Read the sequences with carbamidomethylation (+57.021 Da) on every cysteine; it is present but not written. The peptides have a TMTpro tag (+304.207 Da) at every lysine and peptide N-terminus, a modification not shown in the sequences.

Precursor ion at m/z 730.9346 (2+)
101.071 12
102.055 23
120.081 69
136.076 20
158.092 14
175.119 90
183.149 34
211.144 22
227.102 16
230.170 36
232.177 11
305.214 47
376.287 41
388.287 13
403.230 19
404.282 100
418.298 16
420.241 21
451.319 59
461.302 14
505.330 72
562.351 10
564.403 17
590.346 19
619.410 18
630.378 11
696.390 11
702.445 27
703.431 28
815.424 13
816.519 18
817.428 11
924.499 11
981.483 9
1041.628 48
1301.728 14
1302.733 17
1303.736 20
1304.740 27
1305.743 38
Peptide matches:
#1 DGLLLLELDR, moderate
#2 DGILLLELDR, very weak
I/L variants: identical fragment masses.
Interpreted peaks (top candidate):
mz,ion
102.055,imm. E
158.092,y1-17
175.119,y1
305.214,intact tag
403.230,y3
420.241,b1
562.351,a3
590.346,b3
703.431,b4
816.519,b5
1041.628,y9

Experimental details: Sample origin: Arabidopsis thaliana. Sample details: material: seedlings; medium: MS solid medium. Digestion protease: trypsin. Instrument: Q Exactive HF, HCD.